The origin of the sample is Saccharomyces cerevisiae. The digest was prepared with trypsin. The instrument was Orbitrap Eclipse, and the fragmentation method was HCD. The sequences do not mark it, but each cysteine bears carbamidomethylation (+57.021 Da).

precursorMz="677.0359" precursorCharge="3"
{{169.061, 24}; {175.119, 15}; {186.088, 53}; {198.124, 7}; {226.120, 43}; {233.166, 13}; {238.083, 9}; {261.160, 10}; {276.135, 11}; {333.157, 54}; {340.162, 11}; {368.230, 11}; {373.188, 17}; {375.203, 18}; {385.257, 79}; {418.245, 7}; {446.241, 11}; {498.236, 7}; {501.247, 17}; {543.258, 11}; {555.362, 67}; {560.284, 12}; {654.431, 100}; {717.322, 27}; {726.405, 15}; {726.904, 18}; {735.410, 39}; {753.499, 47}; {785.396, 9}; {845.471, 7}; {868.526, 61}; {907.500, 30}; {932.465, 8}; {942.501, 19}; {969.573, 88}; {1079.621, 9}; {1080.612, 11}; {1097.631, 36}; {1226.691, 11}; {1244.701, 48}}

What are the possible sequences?
GQFLNPQFQTDVVK[+42.0106]PLR
Confidence: 99%

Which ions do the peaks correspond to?
175.119  y1
385.257  y3
555.362  y4
654.431  y5
753.499  y6
868.526  y7
969.573  y8
1097.631  y9
1244.701  y10
735.410  y12++
186.088  b2
333.157  b3
446.241  b4
560.284  b5
785.396  b7
932.465  b8
368.230  y3-NH3
1079.621  y9-H2O
1080.612  y9-NH3
1226.691  y10-H2O
726.405  y12-H2O++
726.904  y12-NH3++
169.061  b2-NH3
543.258  b5-NH3
418.245  a4
198.124  int PQ-CO
226.120  int PQ
233.166  int FL-CO
261.160  int FL
276.135  int QF
340.162  int NPQ
373.188  int PQF
375.203  int FLN
501.247  int PQFQ
717.322  int PQFQTD

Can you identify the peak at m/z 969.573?
m/z 969.573 = y8; the last 8 residues (TDVVKPLR), charge 1+.

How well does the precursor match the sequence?
The calculated value is m/z 677.0337, and the resulting error is +3.3 ppm.

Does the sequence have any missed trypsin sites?
None.

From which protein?
Translation initiation factor RLI1 (RLI1, Q03195), residues 440 to 456.